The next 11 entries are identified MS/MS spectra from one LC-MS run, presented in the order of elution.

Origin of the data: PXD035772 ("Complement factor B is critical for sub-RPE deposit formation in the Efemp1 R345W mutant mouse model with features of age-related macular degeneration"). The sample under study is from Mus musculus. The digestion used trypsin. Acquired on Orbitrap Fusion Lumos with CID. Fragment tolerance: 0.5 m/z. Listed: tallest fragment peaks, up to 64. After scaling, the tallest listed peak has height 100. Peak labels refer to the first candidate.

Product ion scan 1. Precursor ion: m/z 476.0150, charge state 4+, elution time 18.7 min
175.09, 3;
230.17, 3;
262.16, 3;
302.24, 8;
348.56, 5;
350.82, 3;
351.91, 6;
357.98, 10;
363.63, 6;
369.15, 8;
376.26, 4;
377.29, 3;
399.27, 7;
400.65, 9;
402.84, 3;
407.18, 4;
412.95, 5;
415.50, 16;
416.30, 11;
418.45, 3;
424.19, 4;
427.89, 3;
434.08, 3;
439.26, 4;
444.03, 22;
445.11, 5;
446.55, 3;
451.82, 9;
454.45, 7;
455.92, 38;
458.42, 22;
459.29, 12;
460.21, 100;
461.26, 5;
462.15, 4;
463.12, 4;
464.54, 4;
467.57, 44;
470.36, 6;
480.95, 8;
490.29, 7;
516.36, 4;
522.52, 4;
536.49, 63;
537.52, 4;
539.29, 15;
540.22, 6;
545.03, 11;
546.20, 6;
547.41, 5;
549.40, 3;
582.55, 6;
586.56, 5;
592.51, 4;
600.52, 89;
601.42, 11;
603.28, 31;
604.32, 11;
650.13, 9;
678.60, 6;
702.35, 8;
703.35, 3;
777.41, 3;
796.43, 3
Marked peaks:
ion	m/z
y1	175.09
y2	262.16
y3	399.27
y5	603.28
y6	702.35
b4 2+	444.03
b6 2+	536.49
b7 2+	600.52
b8 2+	650.13
b3 2+ or y7 2+	415.50
y5 iso1	604.32
y6 iso1	703.35
Sequences that fit:
- [+229.1629]-K[+229.1629]LEGGQQVGM[+15.9949]HSR (0.99)
Mods: a TMT 6/10/11-plex tag on the N-terminus, a TMT 6/10/11-plex tag on K1 and oxidation on M10 | Cleavages seen: 7 of 12 | From protein: Serine/threonine-protein kinase Nek9 (Nek9, Q8K1R7) | Taxon: Mus musculus

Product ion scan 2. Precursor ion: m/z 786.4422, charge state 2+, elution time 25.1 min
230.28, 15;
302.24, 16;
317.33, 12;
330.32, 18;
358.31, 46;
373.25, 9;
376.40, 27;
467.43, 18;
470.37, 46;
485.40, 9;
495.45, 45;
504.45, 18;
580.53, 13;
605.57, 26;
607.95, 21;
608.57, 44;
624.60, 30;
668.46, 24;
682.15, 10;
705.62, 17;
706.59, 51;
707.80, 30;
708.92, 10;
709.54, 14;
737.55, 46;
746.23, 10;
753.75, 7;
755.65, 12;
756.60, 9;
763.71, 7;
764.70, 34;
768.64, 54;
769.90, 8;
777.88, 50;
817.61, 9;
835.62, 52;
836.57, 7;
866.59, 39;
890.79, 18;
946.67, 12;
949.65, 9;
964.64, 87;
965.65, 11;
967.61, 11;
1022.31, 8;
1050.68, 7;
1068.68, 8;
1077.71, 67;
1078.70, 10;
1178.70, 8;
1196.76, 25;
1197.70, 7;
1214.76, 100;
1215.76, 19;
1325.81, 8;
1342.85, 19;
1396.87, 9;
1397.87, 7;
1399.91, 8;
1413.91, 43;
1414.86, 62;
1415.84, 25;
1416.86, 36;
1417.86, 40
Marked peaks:
ion	m/z
y1	376.40
y2	504.45
y3	605.57
y4	706.59
y5	835.62
y6	964.64
y7	1077.71
y8	1214.76
y8 2+	607.95
b1	358.31
b2	495.45
b3	608.57
b4	737.55
b5	866.59
b6	967.61
b7	1068.68
b8	1196.76
y5-H2O	817.61
y6-H2O	946.67
b6-H2O	949.65
b7-H2O	1050.68
b8-H2O	1178.70
a1	330.32
a2	467.43
a3	580.53
a4	709.54
precursor-H2O 2+	777.88
y5 iso1	836.57
y6 iso1	965.65
y7 iso1	1078.70
y8 iso1	1215.76
Sequences that fit:
- [+229.1629]-QHLEETTQK[+229.1629] (0.99)
Mods: a TMT 6/10/11-plex tag on the N-terminus and a TMT 6/10/11-plex tag on K9 | Cleavages seen: 8 of 8 | From protein: Nucleoprotein TPR (Tpr, F6ZDS4) | Taxon: Mus musculus

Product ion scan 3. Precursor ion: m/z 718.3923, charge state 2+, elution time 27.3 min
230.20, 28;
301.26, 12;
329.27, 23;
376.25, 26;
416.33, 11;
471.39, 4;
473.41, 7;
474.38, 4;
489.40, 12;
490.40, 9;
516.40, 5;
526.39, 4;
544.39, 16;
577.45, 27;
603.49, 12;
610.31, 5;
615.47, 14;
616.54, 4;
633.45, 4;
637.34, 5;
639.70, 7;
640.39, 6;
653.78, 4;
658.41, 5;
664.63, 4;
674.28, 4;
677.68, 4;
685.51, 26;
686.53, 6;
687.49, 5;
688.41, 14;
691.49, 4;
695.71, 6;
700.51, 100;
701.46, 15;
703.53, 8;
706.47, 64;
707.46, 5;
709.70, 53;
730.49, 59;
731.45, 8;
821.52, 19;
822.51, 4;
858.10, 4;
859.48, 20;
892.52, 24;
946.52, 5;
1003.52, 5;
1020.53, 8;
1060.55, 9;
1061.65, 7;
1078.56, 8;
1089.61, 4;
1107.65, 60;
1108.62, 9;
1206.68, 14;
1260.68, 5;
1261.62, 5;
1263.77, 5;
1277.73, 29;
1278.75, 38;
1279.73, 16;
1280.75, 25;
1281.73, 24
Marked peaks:
ion	m/z
y1	376.25
y2	490.40
y3	577.45
y4	706.47
y5	821.52
y6	892.52
y7	1020.53
y8	1107.65
b1	329.27
b2	416.33
b3	544.39
b4	615.47
b5	730.49
b6	859.48
b7	946.52
b8	1060.55
y2-NH3	473.41
y4-H2O	688.41
y7-NH3	1003.52
y8-H2O	1089.61
b3-H2O	526.39
a1	301.26
a3	516.40
precursor-H2O 2+	709.70
b4 iso1	616.54
y4 iso1	707.46
b5 iso1	731.45
y5 iso1	822.51
b8 iso1	1061.65
y8 iso1	1108.62
Sequences that fit:
- [+229.1629]-VSQADESNK[+229.1629] (0.99)
Mods: a TMT 6/10/11-plex tag on the N-terminus and a TMT 6/10/11-plex tag on K9 | Cleavages seen: 8 of 8 | From protein: Biorientation of chromosomes in cell division protein 1-like 1 (Bod1l, E9Q6J5) | Taxon: Mus musculus

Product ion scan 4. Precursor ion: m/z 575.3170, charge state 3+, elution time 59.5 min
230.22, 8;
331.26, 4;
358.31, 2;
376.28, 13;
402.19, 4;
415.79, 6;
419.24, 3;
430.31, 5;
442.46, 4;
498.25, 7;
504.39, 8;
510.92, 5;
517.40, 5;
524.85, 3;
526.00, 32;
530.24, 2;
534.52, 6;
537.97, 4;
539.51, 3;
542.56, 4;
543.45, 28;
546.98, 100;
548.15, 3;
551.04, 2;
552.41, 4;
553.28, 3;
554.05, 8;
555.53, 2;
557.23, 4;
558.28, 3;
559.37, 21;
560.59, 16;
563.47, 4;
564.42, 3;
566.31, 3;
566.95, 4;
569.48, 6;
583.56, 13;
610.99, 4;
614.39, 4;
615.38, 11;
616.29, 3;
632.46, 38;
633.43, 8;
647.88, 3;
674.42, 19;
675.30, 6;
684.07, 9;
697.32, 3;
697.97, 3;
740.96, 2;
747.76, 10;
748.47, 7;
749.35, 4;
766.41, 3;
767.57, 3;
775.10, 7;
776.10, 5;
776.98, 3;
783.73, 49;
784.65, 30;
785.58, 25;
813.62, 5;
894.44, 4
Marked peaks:
ion	m/z
y1	376.28
y2	504.39
y3	632.46
y6 2+	526.00
y7 2+	583.56
y8 2+	647.88
b1	331.26
b2	430.31
b3	559.37
b4	674.42
b5 2+	415.79
b7 2+	546.98
y1-H2O	358.31
y3-H2O	614.39
y3-NH3	615.38
y3-NH3 iso1	616.29
y3 iso1	633.43
b4 iso1	675.30
Sequences that fit:
- [+229.1629]-TVEDRFDQQK[+229.1629] (0.99)
Mods: a TMT 6/10/11-plex tag on the N-terminus and a TMT 6/10/11-plex tag on K10 | Cleavages seen: 8 of 9 | From protein: Desmoplakin (Dsp, E9Q557) | Taxon: Mus musculus

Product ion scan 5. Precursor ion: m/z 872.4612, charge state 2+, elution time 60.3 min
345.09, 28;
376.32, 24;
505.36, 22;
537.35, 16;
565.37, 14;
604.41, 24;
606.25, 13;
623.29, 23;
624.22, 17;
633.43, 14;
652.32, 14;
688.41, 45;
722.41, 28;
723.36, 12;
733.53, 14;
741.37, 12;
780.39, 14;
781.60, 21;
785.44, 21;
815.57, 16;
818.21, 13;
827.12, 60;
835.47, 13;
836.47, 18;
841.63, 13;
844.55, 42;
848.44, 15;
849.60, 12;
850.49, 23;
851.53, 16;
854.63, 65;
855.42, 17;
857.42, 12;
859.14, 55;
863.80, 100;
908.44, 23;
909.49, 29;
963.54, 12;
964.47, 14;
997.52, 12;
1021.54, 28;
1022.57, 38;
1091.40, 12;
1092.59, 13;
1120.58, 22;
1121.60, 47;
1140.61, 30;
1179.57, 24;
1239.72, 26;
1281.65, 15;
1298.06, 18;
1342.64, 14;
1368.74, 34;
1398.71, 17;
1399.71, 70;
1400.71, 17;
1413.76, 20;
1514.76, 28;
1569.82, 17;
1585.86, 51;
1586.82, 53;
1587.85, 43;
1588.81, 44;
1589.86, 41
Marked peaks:
ion	m/z
y1	376.32
y2	505.36
y3	604.41
y4	733.53
y6	997.52
y10	1413.76
b4	633.43
b6	848.44
b8	1140.61
b9	1239.72
b10	1368.74
precursor-H2O 2+	863.80
Sequences that fit:
- [+229.1629]-TTSNNTYEVEK[+229.1629] (0.90)
Mods: a TMT 6/10/11-plex tag on the N-terminus and a TMT 6/10/11-plex tag on K11 | Cleavages seen: 8 of 10 | From protein: DNA-directed RNA polymerase subunit (Polr3a, B2RXC6) | Taxon: Mus musculus

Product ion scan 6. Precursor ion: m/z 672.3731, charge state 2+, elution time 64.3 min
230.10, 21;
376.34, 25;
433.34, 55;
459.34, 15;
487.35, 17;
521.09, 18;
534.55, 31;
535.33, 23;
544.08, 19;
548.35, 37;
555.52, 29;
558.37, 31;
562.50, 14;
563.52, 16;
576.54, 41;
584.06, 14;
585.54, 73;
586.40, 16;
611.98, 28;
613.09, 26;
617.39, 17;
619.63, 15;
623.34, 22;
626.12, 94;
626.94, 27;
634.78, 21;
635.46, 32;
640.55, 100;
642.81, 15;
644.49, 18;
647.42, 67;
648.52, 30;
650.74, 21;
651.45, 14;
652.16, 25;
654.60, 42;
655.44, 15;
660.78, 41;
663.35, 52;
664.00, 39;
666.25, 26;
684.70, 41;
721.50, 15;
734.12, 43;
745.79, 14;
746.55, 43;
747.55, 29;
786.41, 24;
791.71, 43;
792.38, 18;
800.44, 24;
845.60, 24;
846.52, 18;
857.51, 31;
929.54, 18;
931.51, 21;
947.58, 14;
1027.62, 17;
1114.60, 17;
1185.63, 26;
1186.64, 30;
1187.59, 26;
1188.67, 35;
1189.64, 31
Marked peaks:
ion	m/z
y1	376.34
y3	623.34
y4	786.41
y5	857.51
y7	1027.62
b3	487.35
b4	558.37
b5	721.50
a3	459.34
precursor-H2O 2+	663.35
Sequences that fit:
- [+229.1629]-SGLAYC[+57.0215]SK[+229.1629] (0.90)
Mods: a TMT 6/10/11-plex tag on the N-terminus, carbamidomethylation on C6 and a TMT 6/10/11-plex tag on K8 | Cleavages seen: 5 of 7 | From protein: Leupaxin (Lpxn, Q99N69) | Taxon: Mus musculus

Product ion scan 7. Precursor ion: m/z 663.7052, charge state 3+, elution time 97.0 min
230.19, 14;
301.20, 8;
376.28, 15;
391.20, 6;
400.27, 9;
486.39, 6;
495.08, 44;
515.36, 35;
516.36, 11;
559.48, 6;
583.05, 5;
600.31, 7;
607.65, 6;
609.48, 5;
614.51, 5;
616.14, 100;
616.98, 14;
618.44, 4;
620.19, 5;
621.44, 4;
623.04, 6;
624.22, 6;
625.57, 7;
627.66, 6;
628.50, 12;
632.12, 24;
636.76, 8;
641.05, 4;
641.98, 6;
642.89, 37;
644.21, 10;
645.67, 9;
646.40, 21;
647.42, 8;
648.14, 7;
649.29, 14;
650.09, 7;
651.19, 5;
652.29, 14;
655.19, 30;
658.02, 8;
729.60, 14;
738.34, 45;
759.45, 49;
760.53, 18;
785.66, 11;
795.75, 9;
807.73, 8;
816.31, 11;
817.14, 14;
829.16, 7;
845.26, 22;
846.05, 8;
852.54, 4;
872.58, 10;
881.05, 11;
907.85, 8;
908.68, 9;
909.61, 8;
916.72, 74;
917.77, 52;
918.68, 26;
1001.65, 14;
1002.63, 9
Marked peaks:
ion	m/z
y1	376.28
y3	645.67
y6 2+	495.08
y7 2+	559.48
y8 2+	616.14
y10 2+	738.34
y11 2+	795.75
y12 2+	845.26
b1	301.20
b2	400.27
b3	515.36
b4	644.21
b5	759.45
b6	872.58
b7	1001.65
b12 2+	807.73
y3-NH3	628.50
precursor-H2O 3+	658.02
b3 iso1	516.36
b5 iso1	760.53
b7 iso1	1002.63
Sequences that fit:
- [+229.1629]-AVDEDLENQTLRK[+229.1629] (0.99)
Mods: a TMT 6/10/11-plex tag on the N-terminus and a TMT 6/10/11-plex tag on K13 | Cleavages seen: 9 of 12 | From protein: Kinesin-associated protein 3 (Kifap3, P70188) | Taxon: Mus musculus

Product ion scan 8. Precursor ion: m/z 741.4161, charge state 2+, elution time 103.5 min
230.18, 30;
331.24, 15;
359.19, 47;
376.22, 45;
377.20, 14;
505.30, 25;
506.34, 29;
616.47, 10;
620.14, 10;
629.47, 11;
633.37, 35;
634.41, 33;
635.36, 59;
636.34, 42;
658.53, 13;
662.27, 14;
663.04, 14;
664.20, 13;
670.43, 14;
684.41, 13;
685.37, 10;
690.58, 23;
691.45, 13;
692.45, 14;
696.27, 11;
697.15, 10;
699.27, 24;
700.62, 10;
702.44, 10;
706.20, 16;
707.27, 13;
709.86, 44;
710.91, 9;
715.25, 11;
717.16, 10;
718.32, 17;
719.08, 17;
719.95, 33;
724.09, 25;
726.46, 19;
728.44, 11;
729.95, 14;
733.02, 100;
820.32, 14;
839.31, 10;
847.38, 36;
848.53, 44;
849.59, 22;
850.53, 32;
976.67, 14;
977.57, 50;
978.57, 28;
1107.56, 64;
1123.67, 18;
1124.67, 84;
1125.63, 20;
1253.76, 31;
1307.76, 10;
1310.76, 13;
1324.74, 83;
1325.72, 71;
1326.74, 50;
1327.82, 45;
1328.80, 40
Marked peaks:
ion	m/z
y1	376.22
y2	505.30
y3	633.37
y5	847.38
y6	976.67
y7	1123.67
b1	359.19
b2	506.34
b3	635.36
b6	977.57
y4-H2O	728.44
b4-H2O	718.32
a1	331.24
y1 iso1	377.20
b6 iso1	978.57
Sequences that fit:
- [+229.1629]-EFETLQEK[+229.1629] (0.99)
Mods: a TMT 6/10/11-plex tag on the N-terminus and a TMT 6/10/11-plex tag on K8 | Cleavages seen: 6 of 7 | From protein: Laminin subunit alpha-3 (Lama3, Q61789) | Taxon: Mus musculus

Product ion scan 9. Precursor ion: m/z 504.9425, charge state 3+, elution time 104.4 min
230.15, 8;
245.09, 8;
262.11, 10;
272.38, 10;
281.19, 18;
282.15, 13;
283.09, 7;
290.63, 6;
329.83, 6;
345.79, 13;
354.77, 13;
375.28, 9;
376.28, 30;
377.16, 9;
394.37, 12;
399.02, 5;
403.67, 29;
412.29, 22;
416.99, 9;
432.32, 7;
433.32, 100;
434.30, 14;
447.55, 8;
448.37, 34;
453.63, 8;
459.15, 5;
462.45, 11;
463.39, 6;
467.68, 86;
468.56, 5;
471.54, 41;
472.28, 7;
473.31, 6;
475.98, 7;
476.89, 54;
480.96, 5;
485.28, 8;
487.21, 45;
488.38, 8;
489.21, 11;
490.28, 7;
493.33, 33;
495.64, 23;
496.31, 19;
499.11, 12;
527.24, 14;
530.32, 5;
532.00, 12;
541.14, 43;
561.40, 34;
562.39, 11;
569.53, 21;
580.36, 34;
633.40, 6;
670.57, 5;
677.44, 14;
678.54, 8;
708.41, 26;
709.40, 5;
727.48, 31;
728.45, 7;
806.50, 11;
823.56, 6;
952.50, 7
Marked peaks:
ion	m/z
y1	376.28
y2	433.32
b2	448.37
b4	708.41
b4 2+	354.77
b5	823.56
b5 2+	412.29
b7 2+	541.14
b8 2+	569.53
y5-H2O 2+	394.37
b7-H2O 2+	532.00
y3 2+ or b3 2+	281.19
y4 2+ or b4-H2O 2+	345.79
b6-H2O 2+ or y6-H2O 2+	467.68
y6 2+ or b6 2+	476.89
y3 or b3	561.40
precursor-H2O 3+	499.11
y1 iso1	377.16
y2 iso1	434.30
b4 iso1	709.40
Sequences that fit:
- [+229.1629]-FALM[+15.9949]DEQGK[+229.1629] (0.99)
Mods: a TMT 6/10/11-plex tag on the N-terminus, oxidation on M4 and a TMT 6/10/11-plex tag on K9 | Cleavages seen: 5 of 8

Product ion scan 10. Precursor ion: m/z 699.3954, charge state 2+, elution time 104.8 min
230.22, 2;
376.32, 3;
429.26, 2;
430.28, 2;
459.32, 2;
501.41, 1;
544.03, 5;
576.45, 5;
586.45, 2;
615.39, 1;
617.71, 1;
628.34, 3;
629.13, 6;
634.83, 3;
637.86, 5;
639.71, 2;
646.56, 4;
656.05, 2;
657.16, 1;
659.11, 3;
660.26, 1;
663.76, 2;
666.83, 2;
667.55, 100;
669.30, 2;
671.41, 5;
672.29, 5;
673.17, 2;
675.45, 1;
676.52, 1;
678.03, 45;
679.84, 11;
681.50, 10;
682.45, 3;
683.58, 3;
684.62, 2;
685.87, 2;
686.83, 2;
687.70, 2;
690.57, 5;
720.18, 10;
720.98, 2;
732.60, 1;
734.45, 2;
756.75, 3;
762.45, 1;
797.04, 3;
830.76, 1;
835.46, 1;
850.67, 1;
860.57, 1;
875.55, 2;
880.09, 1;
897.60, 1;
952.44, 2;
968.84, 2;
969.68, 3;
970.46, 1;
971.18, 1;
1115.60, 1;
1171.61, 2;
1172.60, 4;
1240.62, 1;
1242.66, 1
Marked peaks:
ion	m/z
y1	376.32
precursor-H2O 2+	690.57
Sequences that fit:
- [+229.1629]-EAANFIM[+15.9949]K[+229.1629] (0.90)
Mods: a TMT 6/10/11-plex tag on the N-terminus, oxidation on M7 and a TMT 6/10/11-plex tag on K8 | Cleavages seen: 1 of 7 | From protein: Phosphatidylinositol 4-kinase alpha (Pi4ka, E9Q3L2) | Taxon: Mus musculus

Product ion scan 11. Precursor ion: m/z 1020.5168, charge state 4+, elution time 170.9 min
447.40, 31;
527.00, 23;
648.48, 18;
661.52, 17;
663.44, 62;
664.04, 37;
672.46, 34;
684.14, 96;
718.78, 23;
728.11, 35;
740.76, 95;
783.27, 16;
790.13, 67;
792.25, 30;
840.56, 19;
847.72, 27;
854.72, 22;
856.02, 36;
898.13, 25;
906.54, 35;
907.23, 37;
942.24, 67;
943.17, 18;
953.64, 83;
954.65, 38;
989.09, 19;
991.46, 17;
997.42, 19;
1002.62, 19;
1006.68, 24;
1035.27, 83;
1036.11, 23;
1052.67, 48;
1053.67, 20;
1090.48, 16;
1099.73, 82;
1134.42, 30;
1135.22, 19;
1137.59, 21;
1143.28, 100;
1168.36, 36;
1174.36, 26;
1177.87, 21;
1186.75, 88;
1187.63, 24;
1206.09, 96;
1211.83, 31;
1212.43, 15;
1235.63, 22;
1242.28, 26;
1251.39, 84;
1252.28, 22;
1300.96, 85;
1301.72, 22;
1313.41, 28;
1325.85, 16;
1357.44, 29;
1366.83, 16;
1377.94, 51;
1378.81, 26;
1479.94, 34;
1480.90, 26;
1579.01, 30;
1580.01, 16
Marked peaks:
ion	m/z
y2	447.40
y4	661.52
y10	1325.85
y10 2+	663.44
y11 2+	728.11
y12 2+	792.25
y13 2+	856.02
y14 2+	906.54
y17 2+	1035.27
y19 2+	1143.28
y20 2+	1186.75
y21 2+	1251.39
y22 2+	1300.96
y23 2+	1357.44
b5	672.46
b7	840.56
b8	953.64
b9	1052.67
b9 2+	527.00
b11 2+	648.48
b12	1366.83
b13	1479.94
b14	1579.01
b15 2+	854.72
b24 2+	1313.41
b25 2+	1377.94
y21-H2O 2+	1242.28
y8 or y18 2+	1099.73
b8 iso1	954.65
b9 iso1	1053.67
b13 iso1	1480.90
b14 iso1	1580.01
Sequences that fit:
- [+229.1629]-LASGNPAIVQDAIVESSEGEATQQEPEHGEDTIAK[+229.1629] (0.99)
Mods: a TMT 6/10/11-plex tag on the N-terminus and a TMT 6/10/11-plex tag on K35 | Cleavages seen: 18 of 34 | From protein: WD repeat and FYVE domain-containing protein 3 (Wdfy3, Q6VNB8) | Taxon: Mus musculus